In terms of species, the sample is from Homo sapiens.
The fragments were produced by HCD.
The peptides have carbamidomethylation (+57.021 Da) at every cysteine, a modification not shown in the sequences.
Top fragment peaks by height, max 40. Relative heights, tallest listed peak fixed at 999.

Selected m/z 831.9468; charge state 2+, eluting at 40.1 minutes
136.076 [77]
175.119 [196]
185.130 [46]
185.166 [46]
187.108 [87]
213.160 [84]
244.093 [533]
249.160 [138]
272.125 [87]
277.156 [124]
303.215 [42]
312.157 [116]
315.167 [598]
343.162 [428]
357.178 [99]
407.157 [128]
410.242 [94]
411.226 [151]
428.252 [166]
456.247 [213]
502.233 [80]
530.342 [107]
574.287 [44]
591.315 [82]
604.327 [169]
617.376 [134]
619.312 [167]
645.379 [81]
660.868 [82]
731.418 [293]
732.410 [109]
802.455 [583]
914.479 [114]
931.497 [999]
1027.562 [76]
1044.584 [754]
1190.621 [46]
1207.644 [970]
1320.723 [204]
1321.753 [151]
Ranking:
- AGDVIYIEANSGAVKR: 0.99
Mods: none
Calculated mass: 1661.8737 Da
Matched intensity: 85%
Bonds covered: 11 of 15
Protein's organism: Homo sapiens
Residues the ladder does not order: A1-D3, G12-V14
Labelled peaks: 136.076 Imm-Y, 175.119 y1, 185.166 internal VI-CO, 213.160 internal VI, 244.093 b3, 249.160 internal IY-CO, 272.125 internal GDV, 277.156 internal IY, 303.215 y2, 315.167 a4, 343.162 b4, 428.252 a5, 456.247 b5, 530.342 y5, 591.315 a6, 604.327 y11²⁺, 617.376 y6, 619.312 b6, 660.868 y12²⁺, 731.418 y7, 802.455 y8, 931.497 y9, 1027.562 y10-NH3, 1044.584 y10, 1190.621 y11-NH3, 1207.644 y11, 1320.723 y12